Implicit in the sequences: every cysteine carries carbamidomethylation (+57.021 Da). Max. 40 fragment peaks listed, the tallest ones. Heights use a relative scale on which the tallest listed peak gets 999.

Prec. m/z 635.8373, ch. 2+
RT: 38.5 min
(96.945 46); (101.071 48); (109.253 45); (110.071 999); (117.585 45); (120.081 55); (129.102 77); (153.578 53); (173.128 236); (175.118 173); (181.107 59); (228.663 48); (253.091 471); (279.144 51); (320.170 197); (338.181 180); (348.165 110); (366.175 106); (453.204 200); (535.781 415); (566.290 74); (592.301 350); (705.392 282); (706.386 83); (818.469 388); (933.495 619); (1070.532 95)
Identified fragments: {"101.071": "immonium Q", "110.071": "immonium H", "173.128": "a2", "175.118": "y1", "253.091": "int(HD)", "320.170": "b3-H2O", "338.181": "b3", "366.175": "int(IHD)", "453.204": "b4", "535.781": "y9++", "566.290": "b5", "592.301": "y5", "705.392": "y6", "818.469": "y7", "933.495": "y8"}
Plausible peptides:
  SIHDLITSTQR [firm, 99%]
Mods: none | Molecular formula: C53H91N17O19 | Calculated mass: 1269.6677 Da | Bond coverage: 6 of 10 | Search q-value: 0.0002

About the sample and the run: The biological source of the sample is Nitrospira moscoviensis. Conditions of this sample: run type: fraction series; strain: M-1; genome: NZ_CP011801.1; material: cells; medium: NOB mineral salts medium with nitrite; setting: membrane bioreactor, steady state; extract: soluble protein fraction, high pH reversed-phase fractionated; fraction: high pH fraction 5. Enzyme: trypsin. MS instrument: Q Exactive.